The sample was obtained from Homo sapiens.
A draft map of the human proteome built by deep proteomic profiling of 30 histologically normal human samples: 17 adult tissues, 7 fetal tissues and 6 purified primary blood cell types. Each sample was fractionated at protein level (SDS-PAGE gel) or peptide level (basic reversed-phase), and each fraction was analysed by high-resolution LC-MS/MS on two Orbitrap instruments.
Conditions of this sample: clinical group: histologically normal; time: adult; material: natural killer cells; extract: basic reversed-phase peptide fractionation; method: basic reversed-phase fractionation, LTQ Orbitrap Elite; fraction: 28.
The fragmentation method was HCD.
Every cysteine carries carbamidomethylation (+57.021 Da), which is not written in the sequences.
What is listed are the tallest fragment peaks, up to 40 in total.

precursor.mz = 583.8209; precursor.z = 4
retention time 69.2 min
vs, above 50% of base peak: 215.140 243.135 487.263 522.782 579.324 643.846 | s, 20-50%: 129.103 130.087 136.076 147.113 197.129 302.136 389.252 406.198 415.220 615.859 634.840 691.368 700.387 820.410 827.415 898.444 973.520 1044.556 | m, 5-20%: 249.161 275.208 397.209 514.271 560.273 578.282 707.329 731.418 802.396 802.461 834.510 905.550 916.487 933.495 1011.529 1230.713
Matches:
1. LEYLTAEILELAGNAARDNKK	99%
Modifications: none | Monoisotopic mass: 2331.2434 Da | Backbone bonds with an ion: 14 of 20 | Precursor neutral mass: 2331.254 Da
Labelled peaks:
a2	215.140
y10^2	522.782
b2	243.135
y11^2	579.324
y12^2	643.846
y9^2	487.263
y1-H2O	129.103
y13^2	700.387
y9	973.520
b7	820.410
y10	1044.556
y1	147.113
b3	406.198
y3	389.252
imm Y	136.076
y12-H2O^2	634.840
internal LTAE	415.220
b6	691.368
y1-NH3	130.087
internal TAE	302.136
b8	933.495
b7-H2O	802.396
y2	275.208
y7	802.461
y6	731.418
y10-NH3^2	514.271